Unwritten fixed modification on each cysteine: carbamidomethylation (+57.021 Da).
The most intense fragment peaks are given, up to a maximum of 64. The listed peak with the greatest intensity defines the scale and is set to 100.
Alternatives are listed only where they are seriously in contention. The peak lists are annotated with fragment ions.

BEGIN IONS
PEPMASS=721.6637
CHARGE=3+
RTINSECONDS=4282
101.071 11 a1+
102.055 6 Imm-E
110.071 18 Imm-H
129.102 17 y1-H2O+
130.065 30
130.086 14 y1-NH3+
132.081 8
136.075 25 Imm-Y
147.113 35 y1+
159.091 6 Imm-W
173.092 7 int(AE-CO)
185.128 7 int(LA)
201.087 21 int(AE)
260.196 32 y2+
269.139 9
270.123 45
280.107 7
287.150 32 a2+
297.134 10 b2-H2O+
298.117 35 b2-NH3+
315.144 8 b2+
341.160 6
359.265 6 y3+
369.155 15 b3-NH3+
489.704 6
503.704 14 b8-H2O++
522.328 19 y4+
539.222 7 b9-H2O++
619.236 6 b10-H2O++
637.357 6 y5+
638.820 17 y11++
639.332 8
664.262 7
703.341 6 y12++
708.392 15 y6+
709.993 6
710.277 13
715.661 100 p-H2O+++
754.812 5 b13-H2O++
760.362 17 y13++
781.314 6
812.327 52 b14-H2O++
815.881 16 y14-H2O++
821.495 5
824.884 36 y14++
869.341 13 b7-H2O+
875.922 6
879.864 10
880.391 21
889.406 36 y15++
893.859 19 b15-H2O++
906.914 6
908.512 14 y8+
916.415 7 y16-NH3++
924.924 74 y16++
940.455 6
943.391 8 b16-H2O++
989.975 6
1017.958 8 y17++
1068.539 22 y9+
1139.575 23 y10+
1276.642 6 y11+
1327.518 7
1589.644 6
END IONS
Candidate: QWAEENEHACSLADYVIK 99%
Modified residues: only the fixed ones | Chemical formula: C94H139N25O32S | Error: -2.1 ppm | Share of listed intensity explained: 79% | Cleavages seen: 16 of 17 | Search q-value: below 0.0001 | Precursor neutral mass: 2161.969 Da

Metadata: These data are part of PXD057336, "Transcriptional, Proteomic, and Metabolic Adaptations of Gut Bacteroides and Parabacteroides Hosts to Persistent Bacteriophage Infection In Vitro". The protein sample was treated with trypsin for digestion. Instrument = Orbitrap Exploris 480; fragmentation = HCD.